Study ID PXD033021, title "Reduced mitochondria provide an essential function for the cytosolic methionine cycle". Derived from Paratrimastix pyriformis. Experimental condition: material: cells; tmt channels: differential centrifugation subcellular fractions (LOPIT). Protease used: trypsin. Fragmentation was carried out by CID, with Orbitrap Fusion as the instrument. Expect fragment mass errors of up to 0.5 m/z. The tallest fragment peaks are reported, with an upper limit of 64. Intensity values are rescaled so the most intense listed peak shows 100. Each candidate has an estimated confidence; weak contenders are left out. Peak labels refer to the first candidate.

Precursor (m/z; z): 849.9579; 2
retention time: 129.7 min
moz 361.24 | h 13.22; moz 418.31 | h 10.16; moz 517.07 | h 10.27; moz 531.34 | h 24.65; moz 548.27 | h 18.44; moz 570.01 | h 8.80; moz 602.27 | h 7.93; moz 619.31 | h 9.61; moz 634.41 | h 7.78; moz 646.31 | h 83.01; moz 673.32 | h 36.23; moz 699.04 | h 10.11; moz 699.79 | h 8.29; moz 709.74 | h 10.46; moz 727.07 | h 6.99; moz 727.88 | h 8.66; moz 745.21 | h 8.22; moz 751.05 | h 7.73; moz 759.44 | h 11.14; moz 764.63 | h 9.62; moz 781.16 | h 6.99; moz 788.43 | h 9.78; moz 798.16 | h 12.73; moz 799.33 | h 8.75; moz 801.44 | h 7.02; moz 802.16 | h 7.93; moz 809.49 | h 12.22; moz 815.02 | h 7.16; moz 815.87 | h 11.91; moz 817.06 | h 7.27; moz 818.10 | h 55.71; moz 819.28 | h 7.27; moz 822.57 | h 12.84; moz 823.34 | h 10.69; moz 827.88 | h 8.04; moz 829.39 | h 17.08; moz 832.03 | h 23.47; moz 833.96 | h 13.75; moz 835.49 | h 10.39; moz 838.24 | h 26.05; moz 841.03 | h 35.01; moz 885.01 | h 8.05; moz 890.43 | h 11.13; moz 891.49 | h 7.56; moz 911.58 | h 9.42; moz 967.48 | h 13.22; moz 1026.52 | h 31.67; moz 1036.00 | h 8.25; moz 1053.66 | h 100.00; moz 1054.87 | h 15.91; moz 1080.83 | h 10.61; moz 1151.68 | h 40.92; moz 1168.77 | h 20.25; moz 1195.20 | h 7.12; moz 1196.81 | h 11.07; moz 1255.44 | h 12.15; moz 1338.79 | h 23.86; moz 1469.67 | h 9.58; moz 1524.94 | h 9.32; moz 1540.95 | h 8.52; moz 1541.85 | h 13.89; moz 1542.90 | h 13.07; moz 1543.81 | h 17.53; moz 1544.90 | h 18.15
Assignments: 548.27 y4, 619.31 y5 +A, 890.43 y8 +GTL, 1053.66 y9 +Y, 1168.77 y10 +D, 1338.79 y12 +GL, 361.24 b1 +(tmt)-M, 418.31 b2 +G, 531.34 b3 +L, 646.31 b4 +D, 809.49 b5 +Y, 967.48 b7 +GT, 1080.83 b8 +L, 1151.68 b9 +A, 1524.94 b12 +PYI, 602.27 y5-NH3, 841.03 parent-H2O(2+), 891.49 y8+i
Sequence: (tmt)-MGLDYGTLAPYIR, probability 99%
Formula: C75[13C]4H124N17[15N]O21S | Theoretical neutral mass: 1697.9014 Da | Mass error: -0.1 ppm | Explained intensity: 43%